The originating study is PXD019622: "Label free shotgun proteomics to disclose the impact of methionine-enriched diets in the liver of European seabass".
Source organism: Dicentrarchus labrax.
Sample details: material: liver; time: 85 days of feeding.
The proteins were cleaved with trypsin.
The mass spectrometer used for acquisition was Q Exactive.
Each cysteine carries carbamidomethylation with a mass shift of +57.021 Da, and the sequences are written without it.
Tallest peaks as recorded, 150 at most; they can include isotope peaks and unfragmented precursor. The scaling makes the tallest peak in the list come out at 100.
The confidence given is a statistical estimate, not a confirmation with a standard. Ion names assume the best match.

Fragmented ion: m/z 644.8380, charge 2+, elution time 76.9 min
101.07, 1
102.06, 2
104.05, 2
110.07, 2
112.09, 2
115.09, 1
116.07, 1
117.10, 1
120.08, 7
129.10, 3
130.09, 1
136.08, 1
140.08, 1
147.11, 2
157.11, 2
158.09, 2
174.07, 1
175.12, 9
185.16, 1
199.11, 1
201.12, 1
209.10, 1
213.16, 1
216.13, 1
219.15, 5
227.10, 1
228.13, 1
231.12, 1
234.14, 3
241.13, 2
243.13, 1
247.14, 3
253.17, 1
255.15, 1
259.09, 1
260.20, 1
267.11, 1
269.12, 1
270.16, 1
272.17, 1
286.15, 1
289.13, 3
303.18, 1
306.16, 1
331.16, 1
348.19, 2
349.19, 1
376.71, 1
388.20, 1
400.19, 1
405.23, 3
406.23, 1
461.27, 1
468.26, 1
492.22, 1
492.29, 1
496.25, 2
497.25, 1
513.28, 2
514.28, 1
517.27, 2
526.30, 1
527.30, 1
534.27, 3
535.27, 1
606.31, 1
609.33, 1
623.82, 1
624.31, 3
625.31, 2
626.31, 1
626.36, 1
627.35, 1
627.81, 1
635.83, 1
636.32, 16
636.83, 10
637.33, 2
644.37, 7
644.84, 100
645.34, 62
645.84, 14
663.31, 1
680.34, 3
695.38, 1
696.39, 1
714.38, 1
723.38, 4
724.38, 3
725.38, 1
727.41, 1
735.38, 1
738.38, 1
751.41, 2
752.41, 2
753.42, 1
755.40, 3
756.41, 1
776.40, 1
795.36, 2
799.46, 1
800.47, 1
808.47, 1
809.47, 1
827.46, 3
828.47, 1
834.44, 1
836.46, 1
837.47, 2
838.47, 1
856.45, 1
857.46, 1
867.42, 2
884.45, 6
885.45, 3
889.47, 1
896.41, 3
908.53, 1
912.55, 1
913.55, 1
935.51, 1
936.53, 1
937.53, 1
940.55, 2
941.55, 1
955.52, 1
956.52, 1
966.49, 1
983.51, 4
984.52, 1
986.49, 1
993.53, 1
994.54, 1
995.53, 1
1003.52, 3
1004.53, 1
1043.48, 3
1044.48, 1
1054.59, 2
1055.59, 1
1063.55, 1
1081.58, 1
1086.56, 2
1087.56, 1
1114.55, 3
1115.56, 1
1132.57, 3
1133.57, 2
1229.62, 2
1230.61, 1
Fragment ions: 175.12 = y(1) +R, 306.16 = y(2) +M, 405.23 = y(3) +V, 534.27 = y(4) +E, 663.31 = y(5) +E, 776.40 = y(6) +L, 889.47 = y(7) +L, 1003.52 = y(8) +N, 1132.57 = y(9) +E, 286.15 = b(2) +RE, 400.19 = b(3) +N, 513.28 = b(4) +L, 626.36 = b(5) +L, 755.40 = b(6) +E, 884.45 = b(7) +E, 983.51 = b(8) +V, 1114.55 = b(9) +M, 157.11 = y(1)-H2O, 158.09 = y(1)-NH3, 289.13 = y(2)-NH3, 388.20 = y(3)-NH3, 986.49 = y(8)-NH3, 269.12 = b(2)-NH3, 496.25 = b(4)-NH3, 609.33 = b(5)-NH3, 738.38 = b(6)-NH3, 867.42 = b(7)-NH3, 966.49 = b(8)-NH3, 727.41 = a(6), 856.45 = a(7), 955.52 = a(8), 1086.56 = a(9), 636.32 = parent-NH3++, 644.84 = parent++, 228.13 = NL internal, 231.12 = VM internal, 243.13 = LE internal, 259.09 = EE internal, 102.06 = imm(E), 104.05 = imm(M), 112.09 = imm(R-NH3), 406.23 = y(3) 13C, 497.25 = b(4)-NH3 13C, 514.28 = b(4) 13C, 535.27 = y(4) 13C, 636.83 = parent-NH3++ 13C, 637.33 = parent-NH3++ 13C2, 645.34 = parent++ 13C, 645.84 = parent++ 13C2, 756.41 = b(6) 13C, 857.46 = a(7) 13C, 885.45 = b(7) 13C, 956.52 = a(8) 13C, 984.52 = b(8) 13C, 1004.53 = y(8) 13C, 1087.56 = a(9) 13C, 1115.56 = b(9) 13C, 1133.57 = y(9) 13C
Best match: RENLLEEVMR (99%)
PTMs: none | Molecular formula: C53H93N17O18S | Theoretical neutral mass: 1287.6605 Da | Precursor mass error: +0.7 ppm | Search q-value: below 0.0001 | From protein: 4-aminobutyrate aminotransferase, mitochondrial (abat, A0A8C4DWV3) | Residues: 408-417 | Protein's organism: Dicentrarchus labrax | Order not shown by the fragments: none